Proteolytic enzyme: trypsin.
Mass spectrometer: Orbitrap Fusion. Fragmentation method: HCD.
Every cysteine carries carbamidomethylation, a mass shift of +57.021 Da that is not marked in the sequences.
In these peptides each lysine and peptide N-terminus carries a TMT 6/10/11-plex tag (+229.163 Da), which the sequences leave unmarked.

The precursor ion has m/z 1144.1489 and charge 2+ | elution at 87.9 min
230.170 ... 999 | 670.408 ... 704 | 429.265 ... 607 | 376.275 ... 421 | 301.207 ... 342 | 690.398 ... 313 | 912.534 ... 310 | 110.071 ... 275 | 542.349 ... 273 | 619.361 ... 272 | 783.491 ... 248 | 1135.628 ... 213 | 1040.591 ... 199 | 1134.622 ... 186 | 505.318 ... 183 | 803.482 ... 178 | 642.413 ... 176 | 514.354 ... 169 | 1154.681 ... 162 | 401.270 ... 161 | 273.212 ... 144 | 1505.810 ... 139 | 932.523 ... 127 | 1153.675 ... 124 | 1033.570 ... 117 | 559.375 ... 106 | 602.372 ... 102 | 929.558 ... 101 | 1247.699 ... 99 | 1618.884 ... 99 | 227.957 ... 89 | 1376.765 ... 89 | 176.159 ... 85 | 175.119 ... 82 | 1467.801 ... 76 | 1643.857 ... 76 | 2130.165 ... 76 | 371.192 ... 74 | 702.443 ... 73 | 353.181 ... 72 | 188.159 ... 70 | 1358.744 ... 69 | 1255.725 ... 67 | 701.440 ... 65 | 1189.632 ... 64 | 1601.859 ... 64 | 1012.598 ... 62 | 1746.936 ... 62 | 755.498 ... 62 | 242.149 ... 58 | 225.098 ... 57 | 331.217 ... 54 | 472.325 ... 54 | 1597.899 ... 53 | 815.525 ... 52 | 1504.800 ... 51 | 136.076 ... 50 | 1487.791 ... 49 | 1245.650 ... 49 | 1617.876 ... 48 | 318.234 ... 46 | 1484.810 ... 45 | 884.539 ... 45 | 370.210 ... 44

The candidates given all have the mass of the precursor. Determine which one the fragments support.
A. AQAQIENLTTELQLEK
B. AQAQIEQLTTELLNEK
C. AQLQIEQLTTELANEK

C - AQLQIEQLTTELANEK. Totals of matched b and y ions: 4 for A, 5 for B and 21 for C.

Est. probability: 99%
Annotated peaks: {"376.275": "y1", "505.318": "y2", "619.361": "y3", "690.398": "y4", "803.482": "y5", "932.523": "y6", "1033.570": "y7", "1134.622": "y8", "1247.699": "y9", "1504.800": "y11", "1617.876": "y12", "301.207": "b1", "429.265": "b2", "542.349": "b3", "670.408": "b4", "783.491": "b5", "912.534": "b6", "1040.591": "b7", "1153.675": "b8", "1484.810": "b11", "1597.899": "b12", "1358.744": "y10-NH3", "273.212": "a1", "401.270": "a2", "514.354": "a3", "642.413": "a4", "755.498": "a5", "884.539": "a6", "1012.598": "a7", "1135.628": "parent-NH3++", "242.149": "QL internal", "353.181": "QIE-H2O internal", "370.210": "QLQ internal", "371.192": "QIE internal", "230.170": "whole tag", "1154.681": "b8 13C"}